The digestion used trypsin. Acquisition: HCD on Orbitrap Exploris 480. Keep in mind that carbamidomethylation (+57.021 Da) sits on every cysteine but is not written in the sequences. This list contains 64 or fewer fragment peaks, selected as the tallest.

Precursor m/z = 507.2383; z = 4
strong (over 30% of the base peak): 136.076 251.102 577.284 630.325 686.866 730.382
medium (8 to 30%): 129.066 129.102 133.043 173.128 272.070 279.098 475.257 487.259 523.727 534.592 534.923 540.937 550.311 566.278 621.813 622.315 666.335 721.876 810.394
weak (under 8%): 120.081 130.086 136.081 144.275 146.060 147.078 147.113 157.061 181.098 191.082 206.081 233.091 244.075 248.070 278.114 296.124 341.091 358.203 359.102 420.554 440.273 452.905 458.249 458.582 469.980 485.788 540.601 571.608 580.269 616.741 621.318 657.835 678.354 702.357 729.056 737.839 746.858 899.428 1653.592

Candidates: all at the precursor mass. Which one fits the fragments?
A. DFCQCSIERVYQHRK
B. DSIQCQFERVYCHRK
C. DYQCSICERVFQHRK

Candidate C: DYQCSICERVFQHRK. Match counts for b and y ions: 2 for A, 2 for B and 14 for C.

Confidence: confident
Annotation: F immonium 120.081, y1-18 129.102, y1-17 130.086, C(cam) immonium 133.043, Y immonium 136.076, y1 147.113, internal-CS 248.070, a2 251.102, b2 279.098, y5^2 358.203, y9^3 420.554, y3 440.273, y10^3 458.249, y10^3+i 458.582, y7^2 485.788, y11^3 487.259, y12^3 540.601, y12^3+i 540.937, y8^2 550.311, y9-18^2 621.318, y9-17^2 621.813, y9-17^2+i 622.315, y9^2 630.325, y10-17^2 678.354, y10^2 686.866, y11-17^2 721.876, y11^2 730.382, y12^2 810.394